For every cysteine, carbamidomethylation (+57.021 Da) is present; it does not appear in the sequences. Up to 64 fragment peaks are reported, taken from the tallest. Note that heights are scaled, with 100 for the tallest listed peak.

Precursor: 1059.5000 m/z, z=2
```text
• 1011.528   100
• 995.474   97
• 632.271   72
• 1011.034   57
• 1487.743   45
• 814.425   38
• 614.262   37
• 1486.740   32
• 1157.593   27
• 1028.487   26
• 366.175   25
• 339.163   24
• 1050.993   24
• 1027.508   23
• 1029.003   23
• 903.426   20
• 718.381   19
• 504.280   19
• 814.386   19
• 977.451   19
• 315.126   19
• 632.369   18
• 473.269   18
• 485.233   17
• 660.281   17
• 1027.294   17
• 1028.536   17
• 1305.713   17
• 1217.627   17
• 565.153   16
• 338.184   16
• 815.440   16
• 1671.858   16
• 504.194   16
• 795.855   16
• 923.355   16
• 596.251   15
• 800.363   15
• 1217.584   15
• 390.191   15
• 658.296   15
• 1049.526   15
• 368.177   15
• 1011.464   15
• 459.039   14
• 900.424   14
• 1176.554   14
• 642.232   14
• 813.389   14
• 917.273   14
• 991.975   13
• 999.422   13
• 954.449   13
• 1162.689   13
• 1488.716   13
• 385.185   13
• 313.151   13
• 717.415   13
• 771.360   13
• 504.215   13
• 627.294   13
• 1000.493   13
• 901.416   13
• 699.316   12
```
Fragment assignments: y11 (1217.584), y14 (1486.740), y17 2+ (903.426), y19 2+ (995.474), b4 (313.151), b6 (485.233), b7 (632.271), b9 (800.363), b10 (901.416), y9-NH3 (1000.493), b5-H2O (366.175), b7-H2O (614.262), b11-H2O (954.449), prec-CH4SO 2+ (1027.508), prec-NH3 2+ (1050.993), int. PSATM[+15.9949] (504.215), y14 M+1 (1487.743)
Best hit: GAPSATM[+15.9949]PATAETQEVADQVK
Probability: 0.55
Other contenders: none in contention

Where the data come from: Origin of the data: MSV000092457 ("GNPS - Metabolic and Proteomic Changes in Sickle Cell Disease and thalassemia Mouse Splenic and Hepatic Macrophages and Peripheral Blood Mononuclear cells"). The sample is from Mus musculus. The digestion used trypsin. For these measurements the instrument was timsTOF Pro 2.